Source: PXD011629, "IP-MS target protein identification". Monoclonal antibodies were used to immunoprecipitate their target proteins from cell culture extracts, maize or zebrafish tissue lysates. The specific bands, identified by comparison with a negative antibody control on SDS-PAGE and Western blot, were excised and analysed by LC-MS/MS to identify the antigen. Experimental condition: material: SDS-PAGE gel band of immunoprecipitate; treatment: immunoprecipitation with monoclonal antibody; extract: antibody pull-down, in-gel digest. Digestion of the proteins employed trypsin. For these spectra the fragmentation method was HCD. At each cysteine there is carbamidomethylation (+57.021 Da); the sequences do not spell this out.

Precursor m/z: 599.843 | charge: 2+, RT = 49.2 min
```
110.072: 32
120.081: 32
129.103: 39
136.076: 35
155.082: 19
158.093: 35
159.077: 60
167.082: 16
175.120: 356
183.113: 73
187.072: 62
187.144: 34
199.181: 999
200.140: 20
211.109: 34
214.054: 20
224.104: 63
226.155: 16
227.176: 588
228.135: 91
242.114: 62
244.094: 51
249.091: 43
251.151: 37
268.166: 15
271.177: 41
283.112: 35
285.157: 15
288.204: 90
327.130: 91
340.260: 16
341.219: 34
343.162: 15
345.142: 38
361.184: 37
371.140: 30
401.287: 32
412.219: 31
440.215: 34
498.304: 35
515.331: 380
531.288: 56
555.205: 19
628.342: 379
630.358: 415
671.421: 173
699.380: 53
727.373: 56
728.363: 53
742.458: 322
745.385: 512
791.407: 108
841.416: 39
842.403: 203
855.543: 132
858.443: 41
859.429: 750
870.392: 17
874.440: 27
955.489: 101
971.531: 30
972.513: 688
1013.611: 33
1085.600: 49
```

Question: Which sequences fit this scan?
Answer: LLINKSPEER
Est. probability: 99%
Other contenders: n/a

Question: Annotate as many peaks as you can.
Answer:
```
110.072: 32 unknown
120.081: 32 unknown
129.103: 39 unknown
136.076: 35 unknown
155.082: 19 unknown
158.093: 35 y1-NH3
159.077: 60 unknown
167.082: 16 unknown
175.120: 356 y1
183.113: 73 unknown
187.072: 62 unknown
187.144: 34 unknown
199.181: 999 a2
200.140: 20 IN-CO internal
211.109: 34 unknown
214.054: 20 unknown
224.104: 63 unknown
226.155: 16 unknown
227.176: 588 b2
228.135: 91 IN internal
242.114: 62 unknown
244.094: 51 unknown
249.091: 43 unknown
251.151: 37 unknown
268.166: 15 unknown
271.177: 41 unknown
283.112: 35 unknown
285.157: 15 unknown
288.204: 90 unknown
327.130: 91 unknown
340.260: 16 b3
341.219: 34 LIN internal
343.162: 15 unknown
345.142: 38 unknown
361.184: 37 unknown
371.140: 30 unknown
401.287: 32 unknown
412.219: 31 unknown
440.215: 34 unknown
498.304: 35 unknown
515.331: 380 unknown
531.288: 56 unknown
555.205: 19 unknown
628.342: 379 unknown
630.358: 415 unknown
671.421: 173 unknown
699.380: 53 unknown
727.373: 56 y6-H2O
728.363: 53 y6-NH3
742.458: 322 unknown
745.385: 512 y6
791.407: 108 unknown
841.416: 39 y7-H2O
842.403: 203 y7-NH3
855.543: 132 unknown
858.443: 41 unknown
859.429: 750 y7
870.392: 17 unknown
874.440: 27 unknown
955.489: 101 y8-NH3
971.531: 30 unknown
972.513: 688 y8
1013.611: 33 unknown
1085.600: 49 y9
```

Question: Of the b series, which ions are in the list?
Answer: b2 and b3.